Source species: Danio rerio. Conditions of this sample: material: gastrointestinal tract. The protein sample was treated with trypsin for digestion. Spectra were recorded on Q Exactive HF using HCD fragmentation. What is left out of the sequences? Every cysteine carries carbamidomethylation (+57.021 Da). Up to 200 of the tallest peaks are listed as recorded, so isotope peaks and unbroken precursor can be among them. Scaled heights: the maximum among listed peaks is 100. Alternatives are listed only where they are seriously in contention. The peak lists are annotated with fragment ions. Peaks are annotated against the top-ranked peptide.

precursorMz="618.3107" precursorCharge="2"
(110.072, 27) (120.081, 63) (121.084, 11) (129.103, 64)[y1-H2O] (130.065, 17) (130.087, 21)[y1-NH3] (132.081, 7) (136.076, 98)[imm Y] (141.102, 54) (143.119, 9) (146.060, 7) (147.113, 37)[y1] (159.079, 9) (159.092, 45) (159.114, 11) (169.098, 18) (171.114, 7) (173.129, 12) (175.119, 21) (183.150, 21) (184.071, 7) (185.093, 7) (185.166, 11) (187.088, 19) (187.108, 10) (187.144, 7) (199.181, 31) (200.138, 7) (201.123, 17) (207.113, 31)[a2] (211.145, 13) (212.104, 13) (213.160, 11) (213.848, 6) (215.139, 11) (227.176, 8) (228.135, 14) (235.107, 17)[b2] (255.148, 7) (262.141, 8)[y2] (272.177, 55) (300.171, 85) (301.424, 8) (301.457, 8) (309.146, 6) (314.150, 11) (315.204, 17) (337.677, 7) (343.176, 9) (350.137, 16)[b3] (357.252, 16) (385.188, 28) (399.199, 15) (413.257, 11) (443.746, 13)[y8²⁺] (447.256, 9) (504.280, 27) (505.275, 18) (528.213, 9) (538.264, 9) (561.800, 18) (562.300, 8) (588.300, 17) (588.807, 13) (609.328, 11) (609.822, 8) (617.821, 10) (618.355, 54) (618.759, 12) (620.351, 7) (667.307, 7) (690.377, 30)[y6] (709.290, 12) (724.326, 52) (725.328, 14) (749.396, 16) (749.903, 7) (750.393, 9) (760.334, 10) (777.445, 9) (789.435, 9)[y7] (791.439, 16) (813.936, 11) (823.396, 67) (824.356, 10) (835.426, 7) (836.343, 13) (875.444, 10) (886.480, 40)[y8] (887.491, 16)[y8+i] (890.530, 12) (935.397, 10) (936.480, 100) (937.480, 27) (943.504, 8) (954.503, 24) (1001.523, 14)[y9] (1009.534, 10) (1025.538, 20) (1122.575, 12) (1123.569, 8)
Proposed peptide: YADPVSDLLDK
Estimated confidence: firm, 99%
Close rivals: nothing close
Chemical formula: C55H86N12O20
Precursor error: -1.0 ppm
Protein's organism: Danio rerio
Measured neutral mass: 1234.607 Da